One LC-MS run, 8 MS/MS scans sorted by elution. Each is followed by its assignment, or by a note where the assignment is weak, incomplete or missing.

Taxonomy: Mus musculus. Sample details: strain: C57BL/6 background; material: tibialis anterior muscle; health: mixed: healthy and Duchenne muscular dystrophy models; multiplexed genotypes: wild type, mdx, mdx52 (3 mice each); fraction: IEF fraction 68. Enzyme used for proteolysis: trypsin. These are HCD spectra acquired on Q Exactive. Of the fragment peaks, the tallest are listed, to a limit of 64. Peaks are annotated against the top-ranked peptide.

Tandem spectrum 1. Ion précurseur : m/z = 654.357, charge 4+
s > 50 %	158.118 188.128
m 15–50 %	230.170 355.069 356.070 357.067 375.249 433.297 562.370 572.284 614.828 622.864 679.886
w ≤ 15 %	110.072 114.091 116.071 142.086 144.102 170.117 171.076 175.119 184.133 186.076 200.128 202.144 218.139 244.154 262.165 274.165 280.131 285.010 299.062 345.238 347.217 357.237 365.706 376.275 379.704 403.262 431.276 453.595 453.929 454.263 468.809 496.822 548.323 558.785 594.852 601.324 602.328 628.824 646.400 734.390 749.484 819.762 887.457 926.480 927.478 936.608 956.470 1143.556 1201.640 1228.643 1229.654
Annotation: cleaved tag = 230.170; y_1 = 376.275; b_5(2+) = 379.704; y_2 = 433.297; y_9(3+) = 453.595; y_9(3+) iso1 = 453.929; y_3 = 548.323; b_10(2+) = 572.284; y_7(2+) = 594.852; b_11(2+) = 628.824; y_9(2+) = 679.886; y_5 = 734.390; b_8-17 = 956.470; b_10 = 1143.556
ID: (tmt)-GERGEAGSP(ox)GIP(ox)GPK(tmt)GEDGK(tmt)
P(correct): 0.40

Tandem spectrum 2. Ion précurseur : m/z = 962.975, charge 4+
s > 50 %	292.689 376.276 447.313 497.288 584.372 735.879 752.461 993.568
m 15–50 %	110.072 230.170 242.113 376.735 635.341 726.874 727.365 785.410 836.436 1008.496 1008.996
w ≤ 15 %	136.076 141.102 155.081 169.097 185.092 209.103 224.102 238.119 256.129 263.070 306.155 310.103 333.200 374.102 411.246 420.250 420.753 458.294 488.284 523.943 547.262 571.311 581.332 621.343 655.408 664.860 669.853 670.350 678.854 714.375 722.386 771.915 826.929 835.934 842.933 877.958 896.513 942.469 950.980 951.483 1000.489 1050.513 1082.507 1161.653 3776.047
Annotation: immonium H = 110.072; immonium Y = 136.076; int(PA-28) = 141.102; int(PG) = 155.081; int(PA) = 169.097; int(SP) = 185.092; int(AH) = 209.103; int(GSP-18) = 224.102; cleaved tag = 230.170; int(SPA-18) = 238.119; int(GSP) = 242.113; int(SPA) = 256.129; int(DM(ox)) = 263.070; y_3(2+) = 292.689; int(PAH) = 306.155; y_1 = 376.276; y_5(2+) = 376.735; y_6-18(2+) = 411.246; y_6(2+) = 420.250; y_6(2+) iso1 = 420.753; y_2 = 447.313; y_8-18(2+) = 488.284; y_8(2+) = 497.288; int(PGSPAH) = 547.262; b_8(2+) = 571.311; y_10(2+) = 581.332; y_3 = 584.372; b_9(2+) = 635.341; y_4 = 655.408; b_10-18(2+) = 669.853; b_10-17(2+) = 670.350; b_10(2+) = 678.854; b_11-18(2+) = 726.874; b_11-17(2+) = 727.365; b_11(2+) = 735.879; y_5 = 752.461; b_12(2+) = 785.410; b_13-18(2+) = 826.929; b_13(2+) = 835.934; b_13(2+) iso1 = 836.436; y_15(2+) = 842.933; y_7 = 896.513; b_15-17(2+) = 942.469; b_15(2+) = 950.980; b_15(2+) iso1 = 951.483; y_8 = 993.568; b_16(2+) = 1008.496; b_16(2+) iso1 = 1008.996; y_10 = 1161.653
ID: (tmt)-NRPETSLNQSNVTTEDM(ox)YTN(deam)GSPAPGSPAHAK(tmt) picked at isotope +2
P(correct): 0.85

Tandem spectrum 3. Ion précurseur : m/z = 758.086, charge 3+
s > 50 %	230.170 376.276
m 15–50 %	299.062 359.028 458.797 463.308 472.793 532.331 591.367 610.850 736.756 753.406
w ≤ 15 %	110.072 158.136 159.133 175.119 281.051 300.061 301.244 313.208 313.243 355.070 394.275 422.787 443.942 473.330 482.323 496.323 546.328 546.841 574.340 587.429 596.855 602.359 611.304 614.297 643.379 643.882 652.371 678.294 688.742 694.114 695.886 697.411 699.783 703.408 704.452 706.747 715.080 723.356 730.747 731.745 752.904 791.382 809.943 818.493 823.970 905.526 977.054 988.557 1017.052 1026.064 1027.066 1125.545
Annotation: cleaved tag = 230.170; y_1 = 376.276; y_2 = 463.308; b_3(2+) = 472.793; b_4(2+) = 546.328; y_3-17 = 574.340; b_1 = 587.429; y_3 = 591.367; b_5(2+) = 610.850; y_4 = 704.452; precursor-64(3+) = 736.756; y_5 = 818.493; y_6 = 905.526; y_7-64 = 988.557
ID: (tmt)-K(tmt)K(succ)EFEM(ox)SNLQSK(tmt)
P(correct): 0.90
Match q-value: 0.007

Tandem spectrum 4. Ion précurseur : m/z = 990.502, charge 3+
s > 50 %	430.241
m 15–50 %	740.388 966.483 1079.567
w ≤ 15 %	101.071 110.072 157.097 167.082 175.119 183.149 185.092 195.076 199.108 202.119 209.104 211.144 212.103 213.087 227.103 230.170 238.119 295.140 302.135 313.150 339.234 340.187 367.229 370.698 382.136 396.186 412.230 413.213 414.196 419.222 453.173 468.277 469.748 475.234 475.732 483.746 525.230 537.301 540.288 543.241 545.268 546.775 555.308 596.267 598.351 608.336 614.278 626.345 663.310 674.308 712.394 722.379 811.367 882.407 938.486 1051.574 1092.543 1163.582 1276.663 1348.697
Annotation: immonium Q = 101.071; immonium H = 110.072; int(PS-28) = 157.097; int(PS-18) = 167.082; y_1 = 175.119; int(LP-28) = 183.149; int(PS) = 185.092; int(PE-28) = 199.108; int(AH) = 209.104; int(LP) = 211.144; int(NP) = 212.103; int(DP) = 213.087; int(PE) = 227.103; cleaved tag = 230.170; int(PSQ-18) = 295.140; int(TEA) = 302.135; int(PSQ) = 313.150; a_1 = 339.234; int(PEL) = 340.187; b_1 = 367.229; b_5(2+) = 370.698; int(HED) = 382.136; y_4-18 = 412.230; y_4-17 = 413.213; int(PSQT) = 414.196; b_6(2+) = 419.222; y_4 = 430.241; int(AHED) = 453.173; b_2 = 468.277; b_7-17(2+) = 475.234; b_7-17(2+) iso1 = 475.732; b_7(2+) = 483.746; b_3-18 = 537.301; b_8(2+) = 540.288; int(PSQTE) = 543.241; y_5 = 545.268; y_10(2+) = 546.775; b_3 = 555.308; a_4 = 598.351; b_4-18 = 608.336; int(PSQTEA) = 614.278; b_4 = 626.345; int(PLAHED) = 663.310; y_6 = 674.308; a_5 = 712.394; b_5-18 = 722.379; b_5 = 740.388; y_7 = 811.367; y_8 = 882.407; a_7 = 938.486; b_7 = 966.483; a_8 = 1051.574; b_8 = 1079.567; y_10 = 1092.543; y_11 = 1163.582; y_12 = 1276.663
ID: (tmt)-HTSANPELPSQTEAIAPLAHEDPSAR picked at isotope +1
P(correct): 0.90
Alternative assignments: (tmt)-HTSANPELPSQ(deam)TEAIAPLAHEDPSAR (0.10)
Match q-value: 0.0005

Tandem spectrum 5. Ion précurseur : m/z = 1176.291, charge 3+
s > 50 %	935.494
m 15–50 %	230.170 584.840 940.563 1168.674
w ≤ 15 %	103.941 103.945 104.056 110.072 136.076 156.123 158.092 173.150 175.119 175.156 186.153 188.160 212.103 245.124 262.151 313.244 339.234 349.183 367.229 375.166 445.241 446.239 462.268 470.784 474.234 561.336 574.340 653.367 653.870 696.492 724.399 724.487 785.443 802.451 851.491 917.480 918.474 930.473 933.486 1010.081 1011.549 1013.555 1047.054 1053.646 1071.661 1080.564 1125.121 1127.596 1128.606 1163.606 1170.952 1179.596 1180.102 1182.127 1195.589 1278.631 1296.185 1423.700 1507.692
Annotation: immonium H = 110.072; immonium Y = 136.076; y_1-17 = 158.092; y_1 = 175.119; int(PN) = 212.103; cleaved tag = 230.170; y_2-17 = 245.124; y_2 = 262.151; a_1 = 339.234; y_3 = 349.183; b_1 = 367.229; int(PNY) = 375.166; y_4-17 = 445.241; y_4 = 462.268; b_4(2+) = 470.784; int(PNYV) = 474.234; y_5 = 561.336; int(K(tmt)TD) = 574.340; b_6(2+) = 584.840; b_7(2+) = 653.367; b_7(2+) iso1 = 653.870; a_2 = 696.492; y_6 = 724.399; b_2 = 724.487; y_8-18 = 917.480; y_8-17 = 918.474; y_8 = 935.494; b_4 = 940.563; b_11(2+) = 1010.081; b_5 = 1053.646; y_10 = 1163.606; b_6 = 1168.674; y_19(2+) = 1179.596; y_19(2+) iso1 = 1180.102; b_15(2+) = 1182.127; y_11 = 1278.631; b_17(2+) = 1296.185; y_14 = 1507.692
ID: (tmt)-HK(tmt)TDLN(deam)HENLK(tmt)GGDDLDPNYVLSSR picked at isotope +1
P(correct): 0.90

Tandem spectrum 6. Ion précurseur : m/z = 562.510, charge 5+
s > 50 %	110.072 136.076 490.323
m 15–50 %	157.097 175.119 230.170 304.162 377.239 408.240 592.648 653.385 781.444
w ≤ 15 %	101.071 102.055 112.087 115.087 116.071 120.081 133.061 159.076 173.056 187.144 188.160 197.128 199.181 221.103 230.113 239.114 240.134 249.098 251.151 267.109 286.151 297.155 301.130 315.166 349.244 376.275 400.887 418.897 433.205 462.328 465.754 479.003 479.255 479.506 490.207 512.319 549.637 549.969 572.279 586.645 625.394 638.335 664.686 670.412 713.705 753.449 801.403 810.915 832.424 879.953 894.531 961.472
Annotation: immonium Q = 101.071; immonium E = 102.055; immonium H = 110.072; immonium R-17 = 112.087; immonium F = 120.081; immonium Y = 136.076; y_1 = 175.119; cleaved tag = 230.170; int(HE-28) = 239.114; int(HE-18) = 249.098; int(LH) = 251.151; int(HE) = 267.109; y_2-18 = 286.151; y_2 = 304.162; a_1 = 349.244; b_1 = 377.239; y_6(2+) = 408.240; y_3 = 433.205; a_2 = 462.328; y_7(2+) = 465.754; b_2 = 490.323; int(LIRE) = 512.319; y_11(3+) = 549.637; y_11(3+) iso1 = 549.969; y_4-17 = 572.279; y_12(3+) = 592.648; a_3 = 625.394; y_13(3+) = 638.335; b_3 = 653.385; b_12(3+) = 664.686; a_4 = 753.449; b_4 = 781.444; y_12-17(2+) = 879.953; b_5 = 894.531
ID: (tmt)-FLYQLHETEK(tmt)EDLIREER picked at isotope +2
P(correct): 0.99
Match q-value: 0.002

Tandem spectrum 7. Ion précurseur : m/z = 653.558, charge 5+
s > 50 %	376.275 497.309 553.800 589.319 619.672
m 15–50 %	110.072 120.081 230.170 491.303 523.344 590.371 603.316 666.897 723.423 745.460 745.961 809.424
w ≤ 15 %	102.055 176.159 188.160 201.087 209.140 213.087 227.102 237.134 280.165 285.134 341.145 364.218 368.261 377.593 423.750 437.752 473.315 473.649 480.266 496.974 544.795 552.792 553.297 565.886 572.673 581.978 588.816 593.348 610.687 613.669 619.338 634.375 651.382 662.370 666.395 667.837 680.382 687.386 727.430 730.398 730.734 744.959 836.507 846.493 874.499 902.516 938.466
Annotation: immonium E = 102.055; immonium H = 110.072; immonium F = 120.081; cleaved tag = 230.170; int(PEN) = 341.145; y_4(2+) = 364.218; y_1 = 376.275; b_3(3+) = 377.593; y_5(2+) = 437.752; y_2 = 491.303; b_6(3+) = 497.309; b_3(2+) = 565.886; b_8(3+) = 572.673; y_3 = 590.371; b_9(3+) = 610.687; b_11(3+) = 687.386; y_4 = 727.430; b_12(3+) = 730.398; b_12(3+) iso1 = 730.734; b_6(2+) = 745.460; b_6(2+) iso1 = 745.961; y_5 = 874.499
ID: (tmt)-WK(tmt)K(tmt)PFDPENTEEAEFHVDK(tmt) picked at isotope +1
P(correct): 0.98
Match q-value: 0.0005

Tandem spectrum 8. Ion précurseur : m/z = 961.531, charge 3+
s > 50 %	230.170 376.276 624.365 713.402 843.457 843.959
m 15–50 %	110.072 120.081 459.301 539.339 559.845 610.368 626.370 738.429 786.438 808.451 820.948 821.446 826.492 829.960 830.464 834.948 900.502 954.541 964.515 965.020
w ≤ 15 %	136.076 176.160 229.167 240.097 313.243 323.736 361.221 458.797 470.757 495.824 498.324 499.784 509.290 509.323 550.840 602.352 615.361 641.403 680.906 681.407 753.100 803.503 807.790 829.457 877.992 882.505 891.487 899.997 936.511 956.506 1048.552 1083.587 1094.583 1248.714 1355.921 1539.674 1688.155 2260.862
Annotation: immonium Y = 136.076; cleaved tag = 230.170; y_1 = 376.276; b_4(2+) = 458.797; b_5(2+) = 509.323; y_2 = 539.339; b_6-18(2+) = 550.840; b_6(2+) = 559.845; b_7-18(2+) = 615.361; b_7(2+) = 624.365; y_3 = 626.370; b_8(2+) = 680.906; b_8(2+) iso1 = 681.407; y_4 = 713.402; b_9(2+) = 738.429; b_3 = 803.503; y_5 = 826.492; b_11-18(2+) = 834.948; b_11(2+) = 843.959; b_12-18(2+) = 891.487; b_12(2+) = 900.502; y_6 = 954.541; b_13-17(2+) = 956.506; b_13(2+) = 965.020; y_7 = 1083.587
ID: (tmt)-SK(tmt)ELTTEIDN(-nh3)NIEQISSYK(tmt)
P(correct): 0.20
Alternative assignments: (tmt)-SK(tmt)ELTTEIDNN(-nh3)IEQISSYK(tmt) (0.20)